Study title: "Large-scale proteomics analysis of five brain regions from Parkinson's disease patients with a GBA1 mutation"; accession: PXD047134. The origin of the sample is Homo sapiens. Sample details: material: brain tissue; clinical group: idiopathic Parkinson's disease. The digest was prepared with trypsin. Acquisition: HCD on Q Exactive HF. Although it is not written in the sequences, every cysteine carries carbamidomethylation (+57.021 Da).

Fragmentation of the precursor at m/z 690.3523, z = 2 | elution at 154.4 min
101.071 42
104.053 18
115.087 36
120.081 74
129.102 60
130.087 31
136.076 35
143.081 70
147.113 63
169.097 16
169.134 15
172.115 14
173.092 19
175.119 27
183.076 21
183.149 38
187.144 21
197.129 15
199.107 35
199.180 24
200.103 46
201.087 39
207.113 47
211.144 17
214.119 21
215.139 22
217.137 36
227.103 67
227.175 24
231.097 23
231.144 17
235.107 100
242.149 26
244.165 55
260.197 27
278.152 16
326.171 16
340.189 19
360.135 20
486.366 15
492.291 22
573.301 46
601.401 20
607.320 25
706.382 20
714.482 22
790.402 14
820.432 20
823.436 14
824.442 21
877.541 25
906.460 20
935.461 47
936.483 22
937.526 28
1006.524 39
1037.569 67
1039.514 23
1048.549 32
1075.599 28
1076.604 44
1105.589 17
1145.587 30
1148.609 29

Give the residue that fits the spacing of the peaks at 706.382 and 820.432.
The gap equals 114.050 and corresponds to asparagine (N), which has a residue mass of 114.043.

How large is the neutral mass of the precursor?
From (m/z − 1.00728) × 2 we get 1378.690 Da.

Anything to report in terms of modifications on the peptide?
No modifications to list.

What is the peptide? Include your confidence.
SFPLDNVDIGFR, probability 99%

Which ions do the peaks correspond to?
120.081 F immonium
175.119 y1
207.113 a2
235.107 b2
326.171 internal PLD
492.291 y4
573.301 y10^2
607.320 y5
706.382 y6
820.432 y7
935.461 y8
1048.549 y9
1145.587 y10

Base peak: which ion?
At m/z 235.107 the ion is b2, which denotes the first 2 residues (SF), charge 1+.